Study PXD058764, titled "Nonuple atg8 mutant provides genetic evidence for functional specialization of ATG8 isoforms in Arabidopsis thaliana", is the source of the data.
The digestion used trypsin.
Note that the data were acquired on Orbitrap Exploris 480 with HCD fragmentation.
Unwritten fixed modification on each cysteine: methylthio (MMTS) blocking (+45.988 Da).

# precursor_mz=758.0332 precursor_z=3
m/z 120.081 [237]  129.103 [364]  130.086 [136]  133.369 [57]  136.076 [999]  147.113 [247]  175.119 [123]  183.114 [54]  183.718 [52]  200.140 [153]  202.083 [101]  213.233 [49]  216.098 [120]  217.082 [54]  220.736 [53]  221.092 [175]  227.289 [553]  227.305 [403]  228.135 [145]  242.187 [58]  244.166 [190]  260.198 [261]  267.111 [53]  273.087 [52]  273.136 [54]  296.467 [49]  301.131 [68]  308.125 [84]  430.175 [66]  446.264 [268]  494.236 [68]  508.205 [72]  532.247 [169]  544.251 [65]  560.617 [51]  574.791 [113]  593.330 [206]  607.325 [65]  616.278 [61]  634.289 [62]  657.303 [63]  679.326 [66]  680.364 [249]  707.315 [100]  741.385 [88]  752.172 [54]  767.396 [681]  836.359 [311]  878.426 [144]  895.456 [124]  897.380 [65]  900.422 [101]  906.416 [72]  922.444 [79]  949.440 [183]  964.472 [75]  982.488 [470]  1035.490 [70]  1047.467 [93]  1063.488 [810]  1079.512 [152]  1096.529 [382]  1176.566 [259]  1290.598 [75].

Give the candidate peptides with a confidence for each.
YGSVYHEININSQSSFGELK, confident

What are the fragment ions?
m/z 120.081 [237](imm. F)  129.103 [364](y1-H2O)  130.086 [136](y1-NH3)  133.369 [57](?)  136.076 [999](imm. Y)  147.113 [247](y1)  175.119 [123](?)  183.114 [54](?)  183.718 [52](?)  200.140 [153](internal-IN-CO)  202.083 [101](internal-NS)  213.233 [49](?)  216.098 [120](internal-SQ)  217.082 [54](?)  220.736 [53](?)  221.092 [175](b2)  227.289 [553](?)  227.305 [403](?)  228.135 [145](internal-IN)  242.187 [58](y2-H2O)  244.166 [190](?)  260.198 [261](y2)  267.111 [53](internal-HE)  273.087 [52](?)  273.136 [54](internal-YH-CO)  296.467 [49](?)  301.131 [68](internal-YH)  308.125 [84](b3)  430.175 [66](internal-YHE)  446.264 [268](y4)  494.236 [68](internal-HEIN)  508.205 [72](?)  532.247 [169](b9²⁺)  544.251 [65](?)  560.617 [51](?)  574.791 [113](?)  593.330 [206](y5)  607.325 [65](?)  616.278 [61](?)  634.289 [62](?)  657.303 [63](?)  679.326 [66](a6)  680.364 [249](y6)  707.315 [100](b6)  741.385 [88](?)  752.172 [54](?)  767.396 [681](y7)  836.359 [311](b7)  878.426 [144](y8-NH3)  895.456 [124](y8)  897.380 [65](?)  900.422 [101](?)  906.416 [72](?)  922.444 [79](?)  949.440 [183](b8)  964.472 [75](y9-H2O)  982.488 [470](y9)  1035.490 [70](a9)  1047.467 [93](?)  1063.488 [810](b9)  1079.512 [152](y10-NH3)  1096.529 [382](y10)  1176.566 [259](b10)  1290.598 [75](?).